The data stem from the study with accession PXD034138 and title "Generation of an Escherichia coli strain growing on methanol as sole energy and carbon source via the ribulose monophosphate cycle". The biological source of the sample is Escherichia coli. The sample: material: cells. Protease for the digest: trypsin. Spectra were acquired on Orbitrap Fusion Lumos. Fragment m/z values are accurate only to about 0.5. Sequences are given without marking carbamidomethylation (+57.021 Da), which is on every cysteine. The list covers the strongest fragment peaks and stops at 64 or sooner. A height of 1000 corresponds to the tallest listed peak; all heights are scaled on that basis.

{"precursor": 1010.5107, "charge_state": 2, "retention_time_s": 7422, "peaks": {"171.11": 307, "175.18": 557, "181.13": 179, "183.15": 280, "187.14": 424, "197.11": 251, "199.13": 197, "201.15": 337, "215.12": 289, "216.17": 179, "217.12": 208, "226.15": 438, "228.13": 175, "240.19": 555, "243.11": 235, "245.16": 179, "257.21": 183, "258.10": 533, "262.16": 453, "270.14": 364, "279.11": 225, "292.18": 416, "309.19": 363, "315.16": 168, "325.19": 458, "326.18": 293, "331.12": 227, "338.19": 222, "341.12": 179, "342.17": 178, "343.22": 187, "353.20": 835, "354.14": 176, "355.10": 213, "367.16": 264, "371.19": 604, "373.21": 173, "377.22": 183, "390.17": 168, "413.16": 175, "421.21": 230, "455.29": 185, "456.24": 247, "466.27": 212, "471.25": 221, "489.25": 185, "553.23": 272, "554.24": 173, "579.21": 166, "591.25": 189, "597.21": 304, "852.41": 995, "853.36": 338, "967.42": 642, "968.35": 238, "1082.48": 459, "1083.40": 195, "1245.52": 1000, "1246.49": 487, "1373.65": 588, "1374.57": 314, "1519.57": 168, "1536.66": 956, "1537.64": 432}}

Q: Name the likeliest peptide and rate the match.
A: {"IGVTIYKYDDNFMSVVR": "confident, 99%"}

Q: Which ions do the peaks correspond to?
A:
| m/z | ion |
|---|---|
| 175.18 | y1 |
| 373.21 | y3 |
| 591.25 | y5 |
| 852.41 | y7 |
| 967.42 | y8 |
| 1082.48 | y9 |
| 1245.52 | y10 |
| 1373.65 | y11 |
| 1536.66 | y12 |
| 171.11 | b2 |
| 270.14 | b3 |
| 371.19 | b4 |
| 257.21 | y2-NH3 |
| 1519.57 | y12-NH3 |
| 353.20 | b4-H2O |
| 466.27 | b5-H2O |
| 343.22 | a4 |
| 456.24 | a5 |
| 354.14 | b4-H2O iso1 |
| 853.36 | y7 iso1 |
| 968.35 | y8 iso1 |
| 1083.40 | y9 iso1 |
| 1246.49 | y10 iso1 |
| 1374.57 | y11 iso1 |
| 1537.64 | y12 iso1 |

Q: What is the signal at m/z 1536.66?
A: At m/z 1536.66: y12, corresponding to the last 12 residues (YKYDDNFMSVVR), charge 1+.